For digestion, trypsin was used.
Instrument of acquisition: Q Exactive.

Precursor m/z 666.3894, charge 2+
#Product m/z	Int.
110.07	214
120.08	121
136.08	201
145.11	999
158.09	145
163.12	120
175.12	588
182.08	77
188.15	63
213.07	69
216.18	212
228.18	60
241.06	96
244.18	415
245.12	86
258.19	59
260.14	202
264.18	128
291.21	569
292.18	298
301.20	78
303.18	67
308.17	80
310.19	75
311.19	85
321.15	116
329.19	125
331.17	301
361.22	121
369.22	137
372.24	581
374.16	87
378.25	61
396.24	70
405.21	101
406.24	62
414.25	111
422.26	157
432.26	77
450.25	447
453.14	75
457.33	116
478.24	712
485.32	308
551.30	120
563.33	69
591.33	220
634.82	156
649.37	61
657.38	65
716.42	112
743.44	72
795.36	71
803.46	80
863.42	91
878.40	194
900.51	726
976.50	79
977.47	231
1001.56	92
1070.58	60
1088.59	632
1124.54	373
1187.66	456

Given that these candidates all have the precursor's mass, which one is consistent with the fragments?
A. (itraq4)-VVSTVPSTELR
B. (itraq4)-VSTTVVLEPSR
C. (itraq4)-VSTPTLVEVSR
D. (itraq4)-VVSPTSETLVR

(itraq4)-VSTPTLVEVSR, labeled C.

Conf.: 0.99
What each peak is:
- y1 +R, 175.12
- y3 +VS, 361.22
- y7, 803.46
- y8 +P, 900.51
- y9 +T, 1001.56
- y10 +S, 1088.59
- b1 +(itraq4)-V, 244.18
- b3 +ST, 432.26
- b6 +PTL, 743.44
- y1-NH3, 158.09
- y2-NH3, 245.12
- y10-H2O, 1070.58
- b3-H2O, 414.25
- a1, 216.18
- p-H2O++, 657.38
- whole tag, 145.11